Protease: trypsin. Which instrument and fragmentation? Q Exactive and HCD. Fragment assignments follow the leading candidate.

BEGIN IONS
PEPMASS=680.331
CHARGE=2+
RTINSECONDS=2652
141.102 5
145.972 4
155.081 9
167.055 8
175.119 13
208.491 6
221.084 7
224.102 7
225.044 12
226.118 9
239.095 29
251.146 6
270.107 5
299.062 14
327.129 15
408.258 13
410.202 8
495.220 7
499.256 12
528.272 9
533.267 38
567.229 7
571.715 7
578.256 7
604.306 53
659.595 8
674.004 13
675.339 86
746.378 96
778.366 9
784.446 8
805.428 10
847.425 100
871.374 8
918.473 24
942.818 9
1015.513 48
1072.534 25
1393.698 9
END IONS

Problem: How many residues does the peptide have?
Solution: A total of 15 residues.

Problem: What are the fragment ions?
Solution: 175.119 (y1+ +R), 533.267 (y5+), 604.306 (y6+ +A), 675.339 (y7+ +A), 746.378 (y8+ +A), 847.425 (y9+ +T), 918.473 (y10+ +A), 1015.513 (y11+ +P), 1072.534 (y12+ +G), 499.256 (y11-H2O++), 270.107 (b3-H2O+), 327.129 (b4-H2O+), 495.220 (b6-H2O+), 155.081 (int(GP)), 226.118 (int(GPA))

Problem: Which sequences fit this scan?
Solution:
1) EGTGPATAAAAASER, 99%

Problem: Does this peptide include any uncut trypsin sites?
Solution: No missed sites.